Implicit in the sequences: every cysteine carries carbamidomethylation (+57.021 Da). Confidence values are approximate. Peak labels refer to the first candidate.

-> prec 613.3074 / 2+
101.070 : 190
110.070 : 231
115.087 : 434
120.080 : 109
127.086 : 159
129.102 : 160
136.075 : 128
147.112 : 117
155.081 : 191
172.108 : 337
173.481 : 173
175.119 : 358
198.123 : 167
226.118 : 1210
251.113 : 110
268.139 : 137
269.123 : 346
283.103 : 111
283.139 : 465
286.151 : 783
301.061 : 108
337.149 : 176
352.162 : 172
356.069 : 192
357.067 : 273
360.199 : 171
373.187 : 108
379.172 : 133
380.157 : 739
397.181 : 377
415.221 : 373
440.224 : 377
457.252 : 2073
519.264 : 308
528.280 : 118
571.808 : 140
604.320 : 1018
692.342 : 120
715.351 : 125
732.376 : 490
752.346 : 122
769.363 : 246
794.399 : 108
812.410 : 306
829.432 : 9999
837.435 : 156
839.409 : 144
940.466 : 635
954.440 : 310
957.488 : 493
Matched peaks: {"y1": 175.119, "y3": 360.199, "y4": 457.252, "y5": 604.320, "y6": 732.376, "y7": 829.432, "y7^2": 415.221, "y8": 957.488, "b4": 269.123, "b5": 397.181, "b8": 769.363, "y2-17": 286.151, "y4-17": 440.224, "y6-17": 715.351, "y7-17": 812.410, "y8-17": 940.466, "y9-17^2": 519.264, "b4-18": 251.113, "b5-18": 379.172, "b5-17": 380.157, "internal GP-28": 127.086, "internal GP": 155.081, "internal PQ-28": 198.123, "internal PQ": 226.118, "internal GPQ": 283.139, "internal PQF": 373.187, "immonium Q": 101.070, "immonium F": 120.080}
Proposed peptides:
* GGGPQPQFPGQR: 99%
Mods: none
Molecular formula: C53H80N18O16
Calculated monoisotopic mass: 1224.6000 Da
Error: +0.2 ppm
Intensity explained: 85%
Order not fixed by the main ion series: G1-P4, G10-Q11

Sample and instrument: The sample material stems from Mus musculus. Sample conditions: material: liver tissue; health: normal tissue. Digestion protease: trypsin. Fragment spectra were generated by HCD and measured on Orbitrap Fusion.